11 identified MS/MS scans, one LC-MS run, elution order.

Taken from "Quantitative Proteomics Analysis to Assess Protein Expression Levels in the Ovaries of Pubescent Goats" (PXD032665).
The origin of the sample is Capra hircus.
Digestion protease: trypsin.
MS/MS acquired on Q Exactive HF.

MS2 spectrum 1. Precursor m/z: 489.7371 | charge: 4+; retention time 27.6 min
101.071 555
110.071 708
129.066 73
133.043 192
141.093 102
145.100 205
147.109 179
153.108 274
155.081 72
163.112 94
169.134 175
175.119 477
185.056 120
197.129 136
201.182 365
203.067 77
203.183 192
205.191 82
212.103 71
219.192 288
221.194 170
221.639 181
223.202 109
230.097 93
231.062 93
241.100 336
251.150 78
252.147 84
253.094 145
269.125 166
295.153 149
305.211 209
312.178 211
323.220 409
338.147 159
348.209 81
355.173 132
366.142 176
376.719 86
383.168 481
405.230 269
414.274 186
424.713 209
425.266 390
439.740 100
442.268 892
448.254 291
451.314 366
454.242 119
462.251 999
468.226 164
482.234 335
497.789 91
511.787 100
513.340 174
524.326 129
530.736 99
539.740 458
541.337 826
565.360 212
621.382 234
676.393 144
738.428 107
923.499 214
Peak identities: 175.119 y1 +R; 312.178 y2 +H; 425.266 y3 +I; 524.326 y4 +V; 621.382 y5 +P; 439.740 y7^2+ +PC[+57.0215]; 482.234 b6^2+; 539.740 b7^2+ +D; 295.153 y2-NH3; 530.736 b7-H2O^2+; 110.071 imm H; 133.043 imm C(cam); 305.211 intact tag
Candidate: [+304.2054]-DDGSFHDPC[+57.0215]PVIHR 0.99
Molecular formula: C77[13C]7H126N25[15N]O26S | Error: -3.6 ppm | Residues the ladder does not order: D1-H6, P8-C9

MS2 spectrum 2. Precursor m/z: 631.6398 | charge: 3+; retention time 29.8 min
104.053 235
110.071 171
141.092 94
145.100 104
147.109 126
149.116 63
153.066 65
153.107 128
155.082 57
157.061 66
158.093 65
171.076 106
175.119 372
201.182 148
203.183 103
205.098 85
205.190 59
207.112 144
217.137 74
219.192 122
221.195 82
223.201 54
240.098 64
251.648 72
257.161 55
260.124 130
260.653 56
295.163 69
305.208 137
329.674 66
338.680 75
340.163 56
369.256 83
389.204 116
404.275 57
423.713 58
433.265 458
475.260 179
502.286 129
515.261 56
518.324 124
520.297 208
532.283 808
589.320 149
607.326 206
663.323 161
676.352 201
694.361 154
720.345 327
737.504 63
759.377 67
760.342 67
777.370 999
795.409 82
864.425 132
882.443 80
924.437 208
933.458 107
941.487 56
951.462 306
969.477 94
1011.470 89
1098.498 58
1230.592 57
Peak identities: 175.119 y1 +R; 475.260 y5; 532.283 y6 +G; 663.323 y7 +M; 720.345 y8 +G; 777.370 y9 +G; 924.437 y10 +F; 1011.470 y11 +S; 1098.498 y12 +S; 433.265 b1 +[+304.2054]-Q; 520.297 b2 +S; 607.326 b3 +S; 694.361 b4 +S; 795.409 b5 +T; 882.443 b6 +S; 969.477 b7 +S; 1230.592 b10 +FGG; 158.093 y1-NH3; 257.161 y2-NH3; 515.261 y6-NH3; 760.342 y9-NH3; 502.286 b2-H2O; 589.320 b3-H2O; 676.352 b4-H2O; 864.425 b6-H2O; 951.462 b7-H2O; 941.487 a7; 205.098 internal FG; 104.053 imm M
Candidate: [+304.2054]-QSSSTSSFGGMGGGSVR 0.99
Molecular formula: C69[13C]7H125N24[15N]O29S | Error: -1.3 ppm | Residues the ladder does not order: G13-V16

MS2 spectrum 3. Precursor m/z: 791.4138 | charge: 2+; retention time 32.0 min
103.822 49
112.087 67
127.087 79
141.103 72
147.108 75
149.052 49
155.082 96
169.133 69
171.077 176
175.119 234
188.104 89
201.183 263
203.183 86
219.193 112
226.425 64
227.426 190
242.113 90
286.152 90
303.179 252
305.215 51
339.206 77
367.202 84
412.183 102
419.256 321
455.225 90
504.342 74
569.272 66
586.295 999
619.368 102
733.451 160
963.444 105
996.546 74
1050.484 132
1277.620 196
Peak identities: 175.119 y1 +R; 303.179 y2 +Q; 586.295 y5 +GPE; 963.444 y8 +VYD; 1050.484 y9 +S; 419.256 b1 +[+304.2054]-N; 619.368 b3 +LS; 996.546 b6 +VYD; 286.152 y2-NH3; 569.272 y5-NH3; 504.342 a2; 127.087 internal GP-CO; 155.082 internal GP; 412.183 internal GPEQ; 112.087 imm R-NH3; 305.215 intact tag
Candidate: [+304.2054]-NLSVYDGPEQR 0.98
Molecular formula: C61[13C]7H108N19[15N]O23 | Error: +1.8 ppm | Residues the ladder does not order: V4-D6, G7-E9

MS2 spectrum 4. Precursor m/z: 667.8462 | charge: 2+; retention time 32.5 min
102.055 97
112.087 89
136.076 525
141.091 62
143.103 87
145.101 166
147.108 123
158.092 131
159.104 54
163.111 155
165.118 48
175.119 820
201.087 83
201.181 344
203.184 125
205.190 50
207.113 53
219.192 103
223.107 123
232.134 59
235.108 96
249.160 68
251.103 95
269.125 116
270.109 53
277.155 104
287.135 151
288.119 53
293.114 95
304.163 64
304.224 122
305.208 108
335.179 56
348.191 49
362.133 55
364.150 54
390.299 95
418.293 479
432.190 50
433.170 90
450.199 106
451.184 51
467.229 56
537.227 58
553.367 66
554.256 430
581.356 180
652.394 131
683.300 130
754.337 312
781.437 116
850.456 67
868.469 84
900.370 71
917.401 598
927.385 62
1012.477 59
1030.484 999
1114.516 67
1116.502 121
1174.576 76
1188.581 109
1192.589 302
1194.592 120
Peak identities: 175.119 y1 +R; 304.163 y2 +E; 467.229 y3 +Y; 554.256 y4 +S; 683.300 y5 +E; 754.337 y6 +A; 917.401 y7 +Y; 418.293 b1 +[+304.2054]-L; 581.356 b2 +Y; 652.394 b3 +A; 781.437 b4 +E; 868.469 b5 +S; 158.092 y1-NH3; 287.135 y2-NH3; 450.199 y3-NH3; 537.227 y4-NH3; 900.370 y7-NH3; 850.456 b5-H2O; 390.299 a1; 553.367 a2; 201.087 internal AE; 207.113 internal YA-CO; 223.107 internal SY-CO; 235.108 internal YA; 251.103 internal SY; 270.109 internal AES-H2O; 288.119 internal AES; 293.114 internal YE; 364.150 internal YAE; 451.184 internal YAES; 102.055 imm E; 112.087 imm R-NH3; 136.076 imm Y
Candidate: [+304.2054]-LYAESYER 0.99
Molecular formula: C53[13C]7H91N14[15N]O19 | Error: -3.2 ppm | Residues the ladder does not order: none

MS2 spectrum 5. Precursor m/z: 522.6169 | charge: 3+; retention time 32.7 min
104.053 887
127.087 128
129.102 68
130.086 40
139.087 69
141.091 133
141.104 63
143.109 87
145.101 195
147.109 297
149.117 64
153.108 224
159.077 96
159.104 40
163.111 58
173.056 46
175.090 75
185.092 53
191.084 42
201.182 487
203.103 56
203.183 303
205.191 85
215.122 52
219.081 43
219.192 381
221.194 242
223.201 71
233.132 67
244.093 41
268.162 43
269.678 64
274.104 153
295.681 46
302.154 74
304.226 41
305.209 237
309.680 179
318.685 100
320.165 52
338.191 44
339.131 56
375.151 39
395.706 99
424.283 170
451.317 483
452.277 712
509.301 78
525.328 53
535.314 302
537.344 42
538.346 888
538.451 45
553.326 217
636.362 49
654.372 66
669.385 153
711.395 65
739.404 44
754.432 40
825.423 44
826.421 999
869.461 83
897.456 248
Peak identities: 451.317 y1 +K[+304.2054]; 538.346 y2 +S; 269.678 y2^2+; 669.385 y3 +M; 452.277 b1 +[+304.2054]-F; 553.326 b2 +T; 654.372 b3 +T; 711.395 b4 +G; 826.421 b5 +D; 897.456 b6 +A; 535.314 b2-H2O; 636.362 b3-H2O; 424.283 a1; 525.328 a2; 869.461 a6; 159.077 internal TG; 173.056 internal GD; 185.092 internal TT-H2O; 203.103 internal TT; 244.093 internal GDA; 274.104 internal TGD; 375.151 internal TTGD; 104.053 imm M; 305.209 intact tag
Candidate: [+304.2054]-FTTGDAMSK[+304.2054] 0.99
Molecular formula: C54[13C]14H112N16[15N]2O21S | Error: -5.9 ppm | Residues the ladder does not order: none

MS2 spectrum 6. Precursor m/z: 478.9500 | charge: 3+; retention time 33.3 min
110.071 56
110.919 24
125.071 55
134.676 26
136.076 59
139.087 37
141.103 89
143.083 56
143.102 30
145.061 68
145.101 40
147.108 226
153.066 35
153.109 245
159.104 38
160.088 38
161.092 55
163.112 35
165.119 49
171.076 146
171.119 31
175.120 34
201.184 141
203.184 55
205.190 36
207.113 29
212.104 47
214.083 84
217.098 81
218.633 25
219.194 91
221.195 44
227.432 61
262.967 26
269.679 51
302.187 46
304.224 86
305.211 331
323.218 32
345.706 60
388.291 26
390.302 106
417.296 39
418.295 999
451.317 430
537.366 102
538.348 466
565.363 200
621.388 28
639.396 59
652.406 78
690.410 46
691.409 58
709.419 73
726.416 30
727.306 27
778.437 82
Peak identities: 451.317 y1 +K[+304.2054]; 538.348 y2 +S; 269.679 y2^2+; 639.396 y3 +T; 418.295 b1 +[+304.2054]-L; 565.363 b2 +F; 709.419 b4 +SG; 621.388 y3-H2O; 691.409 b4-H2O; 778.437 b5-H2O; 390.302 a1; 537.366 a2; 145.061 internal SG; 305.211 intact tag
Candidate: [+304.2054]-LFSGSTSK[+304.2054] 0.99
Molecular formula: C50[13C]14H107N15[15N]2O19 | Error: -4.0 ppm | Residues the ladder does not order: S3-G4

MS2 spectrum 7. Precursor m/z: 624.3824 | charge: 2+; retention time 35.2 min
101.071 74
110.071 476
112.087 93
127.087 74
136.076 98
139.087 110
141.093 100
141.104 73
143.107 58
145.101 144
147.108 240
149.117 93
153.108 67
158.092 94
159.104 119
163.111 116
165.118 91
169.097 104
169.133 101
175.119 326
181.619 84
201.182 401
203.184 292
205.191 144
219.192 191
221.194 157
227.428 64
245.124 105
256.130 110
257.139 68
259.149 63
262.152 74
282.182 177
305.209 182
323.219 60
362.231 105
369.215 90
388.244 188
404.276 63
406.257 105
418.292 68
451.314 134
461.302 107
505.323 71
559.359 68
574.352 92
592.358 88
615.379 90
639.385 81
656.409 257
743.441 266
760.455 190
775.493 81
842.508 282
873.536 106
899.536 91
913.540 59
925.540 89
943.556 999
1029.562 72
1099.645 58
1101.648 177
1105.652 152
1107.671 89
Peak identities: 175.119 y1 +R; 262.152 y2 +S; 559.359 y5 +ALI; 656.409 y6 +P; 743.441 y7 +S; 842.508 y8 +V; 406.257 b1 +[+304.2054]-T; 505.323 b2 +V; 592.358 b3 +S; 760.455 b5 +PA; 873.536 b6 +L; 158.092 y1-NH3; 245.124 y2-NH3; 639.385 y6-NH3; 574.352 b3-H2O; 615.379 precursor-H2O^2+; 256.130 internal SPA; 282.182 internal PAL; 369.215 internal SPAL; 112.087 imm R-NH3
Candidate: [+304.2054]-TVSPALISR 0.99
Molecular formula: C48[13C]7H98N15[15N]O16 | Error: -4.0 ppm | Residues the ladder does not order: none

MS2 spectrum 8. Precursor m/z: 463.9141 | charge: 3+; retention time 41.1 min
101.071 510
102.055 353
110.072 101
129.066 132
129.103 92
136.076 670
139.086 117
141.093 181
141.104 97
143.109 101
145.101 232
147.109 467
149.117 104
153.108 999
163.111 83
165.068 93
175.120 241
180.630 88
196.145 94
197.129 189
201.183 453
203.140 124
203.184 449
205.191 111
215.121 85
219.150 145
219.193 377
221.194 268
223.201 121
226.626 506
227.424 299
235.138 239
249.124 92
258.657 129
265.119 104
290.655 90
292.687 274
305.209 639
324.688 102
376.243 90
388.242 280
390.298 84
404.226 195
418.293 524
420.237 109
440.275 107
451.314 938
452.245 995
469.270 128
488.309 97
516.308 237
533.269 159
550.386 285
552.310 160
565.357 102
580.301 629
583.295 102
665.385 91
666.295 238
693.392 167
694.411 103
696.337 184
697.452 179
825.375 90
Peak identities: 175.120 y1 +R; 404.226 y3 +TQ; 533.269 y4 +E; 696.337 y5 +Y; 825.375 y6 +E; 418.293 b1 +[+304.2054]-I; 694.411 b3 +FE; 390.298 a1; 101.071 imm Q; 102.055 imm E; 136.076 imm Y
Candidate: [+304.2054]-IFEYETQR 0.90
Molecular formula: C56[13C]7H96N15[15N]O19 | Error: -2.7 ppm | Residues the ladder does not order: T6-Q7

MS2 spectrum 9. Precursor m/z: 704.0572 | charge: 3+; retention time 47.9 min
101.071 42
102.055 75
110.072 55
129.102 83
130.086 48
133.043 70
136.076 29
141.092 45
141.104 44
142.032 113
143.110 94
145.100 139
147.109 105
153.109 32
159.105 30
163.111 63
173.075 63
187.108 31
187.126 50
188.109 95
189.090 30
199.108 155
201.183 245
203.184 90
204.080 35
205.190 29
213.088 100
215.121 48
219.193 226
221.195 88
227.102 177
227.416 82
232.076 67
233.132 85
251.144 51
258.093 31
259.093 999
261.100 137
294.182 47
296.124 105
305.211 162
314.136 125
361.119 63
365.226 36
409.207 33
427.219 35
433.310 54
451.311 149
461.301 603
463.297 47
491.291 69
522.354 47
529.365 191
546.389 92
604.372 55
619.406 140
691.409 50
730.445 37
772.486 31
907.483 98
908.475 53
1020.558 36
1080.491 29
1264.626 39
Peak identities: 451.311 y1 +K[+304.2054]; 522.354 y2 +A; 619.406 y3 +P; 491.291 b1 +[+304.2054]-W; 604.372 b2 +L; 691.409 b3 +S; 907.483 b5 +SE; 1020.558 b6 +I; 1264.626 b8 +ED; 433.310 y1-H2O; 730.445 y4-NH3; 463.297 a1; 101.071 imm Q; 102.055 imm E; 305.211 intact tag
Candidate: [+304.2054]-WLSSEIEDVQPAK[+304.2054] 0.90
Molecular formula: C81[13C]14H152N22[15N]2O29 | Error: -3.3 ppm | Residues the ladder does not order: S4-E5, E7-D8, V9-Q10

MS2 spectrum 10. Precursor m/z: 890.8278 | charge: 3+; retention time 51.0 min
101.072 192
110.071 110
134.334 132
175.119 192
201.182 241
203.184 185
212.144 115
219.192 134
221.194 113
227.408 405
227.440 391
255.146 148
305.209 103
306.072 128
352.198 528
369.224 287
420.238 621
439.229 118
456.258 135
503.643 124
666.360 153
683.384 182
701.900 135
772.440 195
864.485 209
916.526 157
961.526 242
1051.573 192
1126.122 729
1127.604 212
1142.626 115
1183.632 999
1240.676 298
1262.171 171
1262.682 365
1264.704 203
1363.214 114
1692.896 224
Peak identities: 175.119 y1 +R; 369.224 y3 +PP; 456.258 y4 +S; 683.384 y6 +NI; 1127.604 y10; 1240.676 y11 +I; 1126.122 y21^2+; 420.238 b1 +[+304.2054]-D; 666.360 b10^2+; 772.440 b12^2+ +VI; 1051.573 b17^2+; 255.146 y2-NH3; 352.198 y3-NH3; 439.229 y4-NH3; 961.526 b6-NH3; 864.485 b14-H2O^2+; 1142.626 b19-H2O^2+; 101.072 imm Q
Candidate: [+304.2054]-DTLTSRPAQGVITTLENISPPR 0.90
Molecular formula: C108[13C]7H196N33[15N]O38 | Error: -1.5 ppm | Residues the ladder does not order: T2-G10, T13-E16

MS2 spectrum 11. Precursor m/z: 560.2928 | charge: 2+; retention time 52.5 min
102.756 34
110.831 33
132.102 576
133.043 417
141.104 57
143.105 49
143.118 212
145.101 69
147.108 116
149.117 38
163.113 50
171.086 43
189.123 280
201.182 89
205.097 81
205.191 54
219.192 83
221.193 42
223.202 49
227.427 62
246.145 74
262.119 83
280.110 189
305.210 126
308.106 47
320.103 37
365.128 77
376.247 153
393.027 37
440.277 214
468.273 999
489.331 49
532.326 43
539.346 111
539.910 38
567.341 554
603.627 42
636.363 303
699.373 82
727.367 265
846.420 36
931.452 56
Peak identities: 132.102 y1 +L; 189.123 y2 +G; 246.145 y3 +G; 468.273 b1 +[+304.2054]-Y; 567.341 b2 +V; 727.367 b3 +C[+57.0215]; 931.452 b5 +FG; 440.277 a1; 539.346 a2; 699.373 a3; 205.097 internal FG; 262.119 internal FGG; 280.110 internal C[+57.0215]F-CO; 308.106 internal C[+57.0215]F; 365.128 internal C[+57.0215]FG; 133.043 imm C(cam); 305.210 intact tag
Candidate: [+304.2054]-YVC[+57.0215]FGGL 0.99
Molecular formula: C45[13C]7H78N11[15N]O13S | Error: -2.4 ppm | Residues the ladder does not order: none